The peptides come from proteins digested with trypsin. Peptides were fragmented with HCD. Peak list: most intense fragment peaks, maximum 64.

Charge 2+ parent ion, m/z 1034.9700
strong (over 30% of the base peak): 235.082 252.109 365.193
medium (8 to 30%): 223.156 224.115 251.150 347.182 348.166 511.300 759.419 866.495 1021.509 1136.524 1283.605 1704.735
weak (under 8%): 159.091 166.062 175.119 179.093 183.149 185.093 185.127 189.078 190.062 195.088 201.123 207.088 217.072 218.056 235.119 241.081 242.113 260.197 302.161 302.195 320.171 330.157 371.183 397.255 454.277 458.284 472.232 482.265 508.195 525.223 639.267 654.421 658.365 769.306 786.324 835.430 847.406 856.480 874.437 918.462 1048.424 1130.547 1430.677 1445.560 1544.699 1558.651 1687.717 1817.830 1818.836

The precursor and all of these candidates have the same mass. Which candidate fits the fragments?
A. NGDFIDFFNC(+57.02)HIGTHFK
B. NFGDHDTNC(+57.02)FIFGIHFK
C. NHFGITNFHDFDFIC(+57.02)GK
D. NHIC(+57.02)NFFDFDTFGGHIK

Answer: D

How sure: near certain
Fragment matches: y2 = 260.197 | y3 = 397.255 | y4 = 454.277 | y5 = 511.300 | y6 = 658.365 | y7 = 759.419 | y8 = 874.437 | y9 = 1021.509 | y10 = 1136.524 | y11 = 1283.605 | y12 = 1430.677 | y13 = 1544.699 | y14 = 1704.735 | y15 = 1817.830 | b2 = 252.109 | b3 = 365.193 | b4 = 525.223 | b5 = 639.267 | b6 = 786.324 | b8 = 1048.424 | b12 = 1558.651 | y14-NH3 = 1687.717 | b2-NH3 = 235.082 | b3-H2O = 347.182 | b3-NH3 = 348.166 | b4-NH3 = 508.195 | b6-NH3 = 769.306 | a2 = 224.115 | int. GH = 195.088 | int. HI-CO = 223.156 | int. HI = 251.150 | y15 isotope = 1818.836